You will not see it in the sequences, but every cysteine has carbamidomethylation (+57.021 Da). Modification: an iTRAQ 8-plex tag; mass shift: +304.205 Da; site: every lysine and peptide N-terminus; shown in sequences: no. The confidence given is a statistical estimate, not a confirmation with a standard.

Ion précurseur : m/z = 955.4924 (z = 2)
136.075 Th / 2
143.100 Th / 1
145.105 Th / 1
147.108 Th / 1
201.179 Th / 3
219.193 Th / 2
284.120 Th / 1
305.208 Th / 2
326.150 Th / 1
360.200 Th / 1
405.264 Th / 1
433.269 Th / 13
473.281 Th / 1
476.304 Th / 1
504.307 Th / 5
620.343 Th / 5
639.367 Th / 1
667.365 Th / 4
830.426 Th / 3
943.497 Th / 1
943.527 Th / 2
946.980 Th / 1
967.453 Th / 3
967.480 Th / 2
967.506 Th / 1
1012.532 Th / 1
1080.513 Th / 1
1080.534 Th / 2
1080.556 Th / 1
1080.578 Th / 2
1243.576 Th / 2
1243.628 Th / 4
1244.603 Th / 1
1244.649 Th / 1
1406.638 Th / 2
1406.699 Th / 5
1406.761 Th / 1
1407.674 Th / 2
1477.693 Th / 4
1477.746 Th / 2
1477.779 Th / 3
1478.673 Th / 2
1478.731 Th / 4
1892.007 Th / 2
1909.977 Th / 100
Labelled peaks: y(3) = 360.200; y(4) = 473.281; y(5) = 620.343; y(8) = 967.453; y(9) = 1080.556; y(10) = 1243.628; y(11) = 1406.699; y(12) = 1477.693; b(1) = 433.269; b(2) = 504.307; b(3) = 667.365; b(4) = 830.426; b(5) = 943.527; b(6)-H2O = 1012.532; a(2) = 476.304; a(3) = 639.367; prec-NH3++ = 946.980; prec = 1909.977; imm(Y) = 136.075
Hits:
* QAYYLSMEFLQGR (prob. 0.99)
PTMs: only the fixed ones; Formula: C80[13C]7H132N21[15N]O24S; Calculated mass: 1908.9711 Da; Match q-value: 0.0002; Observed mass: 1908.970 Da; Residues whose order the peaks leave open: S6-E8, Q11-R13

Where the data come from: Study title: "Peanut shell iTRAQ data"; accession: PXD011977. Sample: Arachis hypogaea. Sample details: run type: fraction series; material: shell; extract: high-pH reversed-phase peptide fraction; itraq channels: mixed treatment conditions. Proteolytic enzyme: trypsin. These spectra were measured on TripleTOF 5600.